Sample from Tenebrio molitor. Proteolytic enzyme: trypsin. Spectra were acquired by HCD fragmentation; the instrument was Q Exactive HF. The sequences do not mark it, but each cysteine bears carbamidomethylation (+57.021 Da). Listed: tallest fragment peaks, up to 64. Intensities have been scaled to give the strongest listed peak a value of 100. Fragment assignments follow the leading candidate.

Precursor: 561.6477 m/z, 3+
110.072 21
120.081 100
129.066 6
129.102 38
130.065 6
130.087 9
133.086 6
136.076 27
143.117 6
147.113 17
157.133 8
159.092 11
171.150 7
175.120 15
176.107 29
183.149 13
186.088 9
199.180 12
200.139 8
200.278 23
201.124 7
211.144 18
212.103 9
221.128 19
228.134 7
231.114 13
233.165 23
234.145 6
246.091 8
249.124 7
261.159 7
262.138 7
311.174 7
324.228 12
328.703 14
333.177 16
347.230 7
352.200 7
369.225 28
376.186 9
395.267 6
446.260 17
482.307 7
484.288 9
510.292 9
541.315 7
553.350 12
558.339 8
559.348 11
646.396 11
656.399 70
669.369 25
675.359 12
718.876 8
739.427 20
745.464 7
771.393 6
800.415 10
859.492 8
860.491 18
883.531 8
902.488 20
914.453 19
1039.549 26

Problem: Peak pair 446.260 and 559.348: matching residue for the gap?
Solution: Spacing 113.088 -> leucine or isoleucine (L/I), residue mass 113.084.

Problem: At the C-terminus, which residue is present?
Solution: The residue is lysine (K).

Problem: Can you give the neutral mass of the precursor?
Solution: From (m/z − 1.00728) × 3 we get 1681.921 Da.

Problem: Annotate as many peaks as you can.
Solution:
120.081 → b2-H2O²⁺
129.102 → y1-H2O
130.087 → y1-NH3
147.113 → y1
228.134 → GGL internal
262.138 → y2
324.228 → IPL internal
328.703 → y6²⁺
333.177 → y3
395.267 → PLLA internal
446.260 → y4
484.288 → b5
510.292 → PLLAD internal
541.315 → b6
559.348 → y5
656.399 → y6
669.369 → b7
800.415 → b8
883.531 → y8
914.453 → b9

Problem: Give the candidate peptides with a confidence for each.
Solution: KQGGLGQMNIPLLADK, high
Likely co-fragmented peptide: FTSPNVHYWALPPR (3+, m/z 562.29): y1 175.120, b2 249.124, y3 369.225, y4 482.307, y5 553.350, y6 739.427, y7 902.488, y8 1039.549